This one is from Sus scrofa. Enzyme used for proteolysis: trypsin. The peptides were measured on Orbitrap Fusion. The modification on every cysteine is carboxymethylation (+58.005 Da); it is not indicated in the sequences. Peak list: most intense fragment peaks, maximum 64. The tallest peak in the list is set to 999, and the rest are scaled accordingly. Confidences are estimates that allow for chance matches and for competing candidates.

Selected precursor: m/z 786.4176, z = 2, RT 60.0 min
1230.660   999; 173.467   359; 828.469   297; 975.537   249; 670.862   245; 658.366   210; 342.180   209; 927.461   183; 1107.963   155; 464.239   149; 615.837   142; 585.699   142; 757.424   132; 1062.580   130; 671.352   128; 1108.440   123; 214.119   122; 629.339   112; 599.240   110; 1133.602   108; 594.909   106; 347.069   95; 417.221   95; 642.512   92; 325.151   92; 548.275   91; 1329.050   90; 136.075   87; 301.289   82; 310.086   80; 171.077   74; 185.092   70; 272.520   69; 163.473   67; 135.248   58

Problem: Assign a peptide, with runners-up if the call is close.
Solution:
* VNQPASFAVQLNGAR	near certain, 99%

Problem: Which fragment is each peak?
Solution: 214.119 [b2+]; 325.151 [b3-NH3+]; 342.180 [b3+]; 417.221 [y4+]; 615.837 [y12++]; 658.366 [y6+]; 670.862 [y13-H2O++]; 671.352 [y13-NH3++]; 757.424 [y7+]; 828.469 [y8+]; 975.537 [y9+]; 1062.580 [y10+]; 1133.602 [y11+]; 1230.660 [y12+]

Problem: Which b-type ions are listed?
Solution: b2 and b3.

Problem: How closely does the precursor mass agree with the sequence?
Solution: With a calculated m/z of 786.4181, the error comes to -0.6 ppm.